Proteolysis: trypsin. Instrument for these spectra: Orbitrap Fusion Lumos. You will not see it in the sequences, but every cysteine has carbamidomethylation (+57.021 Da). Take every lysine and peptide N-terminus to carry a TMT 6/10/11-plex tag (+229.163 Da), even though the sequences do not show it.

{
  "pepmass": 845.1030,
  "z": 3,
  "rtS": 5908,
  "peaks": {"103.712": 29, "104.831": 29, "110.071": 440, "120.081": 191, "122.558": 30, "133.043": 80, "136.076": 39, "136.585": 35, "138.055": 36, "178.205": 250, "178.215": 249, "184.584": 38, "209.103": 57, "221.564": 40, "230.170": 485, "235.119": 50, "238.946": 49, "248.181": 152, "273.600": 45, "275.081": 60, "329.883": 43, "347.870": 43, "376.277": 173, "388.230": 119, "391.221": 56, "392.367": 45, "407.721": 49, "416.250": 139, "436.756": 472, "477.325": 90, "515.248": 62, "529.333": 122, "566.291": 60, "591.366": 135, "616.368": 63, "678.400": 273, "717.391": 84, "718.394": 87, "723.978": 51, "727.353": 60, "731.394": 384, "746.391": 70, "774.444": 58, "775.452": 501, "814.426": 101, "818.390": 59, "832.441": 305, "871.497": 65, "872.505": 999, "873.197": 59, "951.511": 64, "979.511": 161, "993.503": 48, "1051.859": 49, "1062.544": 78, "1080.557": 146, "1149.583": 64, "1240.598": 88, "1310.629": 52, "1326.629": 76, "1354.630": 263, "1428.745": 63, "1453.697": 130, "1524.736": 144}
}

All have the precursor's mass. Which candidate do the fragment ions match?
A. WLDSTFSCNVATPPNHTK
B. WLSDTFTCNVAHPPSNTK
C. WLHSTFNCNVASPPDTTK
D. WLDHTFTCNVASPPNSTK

Option: B; peptide: WLSDTFTCNVAHPPSNTK. Matched b and y ion counts: 7 for A, 19 for B, 4 for C and 9 for D.

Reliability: confident, 99%
Explained peaks: 110.071 -> immonium H, 120.081 -> immonium F, 133.043 -> immonium C(cam), 209.103 -> int AH, 230.170 -> intact tag, 235.119 -> int HP, 275.081 -> int CN, 376.277 -> y1, 388.230 -> y5++, 416.250 -> b1, 436.756 -> y6++, 477.325 -> y2, 529.333 -> b2, 591.366 -> y3, 616.368 -> b3, 678.400 -> y4, 731.394 -> b4, 775.452 -> y5, 814.426 -> b5-H2O, 832.441 -> b5, 872.505 -> y6, 951.511 -> a6, 979.511 -> b6, 1062.544 -> b7-H2O, 1080.557 -> b7, 1240.598 -> b8, 1326.629 -> a9, 1354.630 -> b9, 1453.697 -> b10, 1524.736 -> b11